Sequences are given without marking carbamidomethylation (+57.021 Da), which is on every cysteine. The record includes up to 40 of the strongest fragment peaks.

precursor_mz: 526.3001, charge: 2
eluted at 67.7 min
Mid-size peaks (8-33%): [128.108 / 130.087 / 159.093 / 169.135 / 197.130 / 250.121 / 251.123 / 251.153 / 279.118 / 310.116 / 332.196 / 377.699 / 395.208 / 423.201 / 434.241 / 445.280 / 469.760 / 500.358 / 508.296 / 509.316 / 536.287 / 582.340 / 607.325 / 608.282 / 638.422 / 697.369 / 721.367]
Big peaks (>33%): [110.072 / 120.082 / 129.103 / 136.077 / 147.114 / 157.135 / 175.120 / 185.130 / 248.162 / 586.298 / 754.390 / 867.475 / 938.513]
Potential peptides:
#1 IALGDHLNAK (0.99)
Monoisotopic mass: 1050.5822 Da
Backbone bonds with an ion: 8 of 9
Protein match: Eukaryotic initiation factor 4A (692781, Q1HPW2)
Location: 136-145
Organism: Bombyx mori
Cleavage: one end was not made by the enzyme
Residues the ladder does not order: N8-A9
Peak annotations:
| m/z | ion |
|---|---|
| 110.072 | Imm-H |
| 129.103 | y1-18 |
| 130.087 | y1-17 |
| 147.114 | y1 |
| 157.135 | a2 |
| 185.130 | b2 |
| 251.153 | int(HL) |
| 310.116 | int(GDH) |
| 332.196 | y3 |
| 377.699 | y7^2 |
| 423.201 | int(LGDH) |
| 434.241 | y8^2 |
| 445.280 | y4 |
| 469.760 | y9^2 |
| 582.340 | y5 |
| 607.325 | b6 |
| 697.369 | y6 |
| 754.390 | y7 |
| 867.475 | y8 |
| 938.513 | y9 |

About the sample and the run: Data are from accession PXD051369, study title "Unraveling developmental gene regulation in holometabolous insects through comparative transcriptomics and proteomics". Organism(s): Bombyx mori. Sample conditions: material: whole animal; time: egg, freshly laid (white); stage: egg. Digestion: trypsin. Fragmentation: HCD; instrument: Orbitrap Exploris 480.